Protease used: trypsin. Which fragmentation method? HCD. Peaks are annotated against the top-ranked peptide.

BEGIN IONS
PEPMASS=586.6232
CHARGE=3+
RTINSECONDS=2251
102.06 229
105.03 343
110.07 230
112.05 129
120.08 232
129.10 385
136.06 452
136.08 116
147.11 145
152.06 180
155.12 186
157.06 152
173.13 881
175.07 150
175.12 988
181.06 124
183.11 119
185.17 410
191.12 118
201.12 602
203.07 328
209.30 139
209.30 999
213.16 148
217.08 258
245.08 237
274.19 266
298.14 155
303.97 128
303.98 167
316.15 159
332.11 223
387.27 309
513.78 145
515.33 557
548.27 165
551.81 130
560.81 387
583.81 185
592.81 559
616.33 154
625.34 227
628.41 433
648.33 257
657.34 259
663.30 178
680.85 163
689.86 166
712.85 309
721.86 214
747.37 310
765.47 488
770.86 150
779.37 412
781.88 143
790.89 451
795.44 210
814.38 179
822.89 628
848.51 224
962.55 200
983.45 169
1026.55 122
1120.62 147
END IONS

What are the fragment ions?
102.06 (immonium E), 110.07 (immonium H), 173.13 (a(2)), 175.07 (SD-CO internal), 175.12 (y(1)), 183.11 (b(2)-H2O), 185.17 (LV-CO internal), 201.12 (b(2)), 203.07 (SD internal), 213.16 (LV internal), 217.08 (DE-CO internal), 245.08 (DE internal), 274.19 (y(2)), 298.14 (b(3)-H2O), 316.15 (b(3)), 332.11 (SDE internal), 387.27 (y(3)), 513.78 (y(8)(2+)), 515.33 (y(4)), 560.81 (y(10)-CH4SO(2+)), 583.81 (y(10)-H2O(2+)), 592.81 (y(10)(2+)), 625.34 (y(11)-CH4SO(2+)), 628.41 (y(5)), 648.33 (y(11)-H2O(2+)), 657.34 (y(11)(2+)), 689.86 (y(12)-CH4SO(2+)), 712.85 (y(12)-H2O(2+)), 721.86 (y(12)(2+)), 747.37 (y(13)-CH4SO(2+)), 765.47 (y(6)), 770.86 (y(13)-NH3(2+)), 779.37 (y(13)(2+)), 790.89 (y(14)-CH4SO(2+)), 814.38 (y(14)-NH3(2+)), 822.89 (y(14)(2+)), 848.51 (y(7)-CH4SO), 962.55 (y(8)-CH4SO), 1026.55 (y(8)), 1120.62 (y(10)-CH4SO)

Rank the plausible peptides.
LSDEEGTNM[+15.9949]HLQLVR
ID confidence: 0.99

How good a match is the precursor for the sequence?
Compared with the calculated m/z (586.6211), the error amounts to +3.6 ppm.

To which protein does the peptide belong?
N-terminal EF-hand calcium-binding protein 2 (Necab2, Q91ZP9), residues 278 to 292.

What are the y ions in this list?
y1, y2, y3, y4, y5, y6, y8, y10, y11, y12, y13 and y14.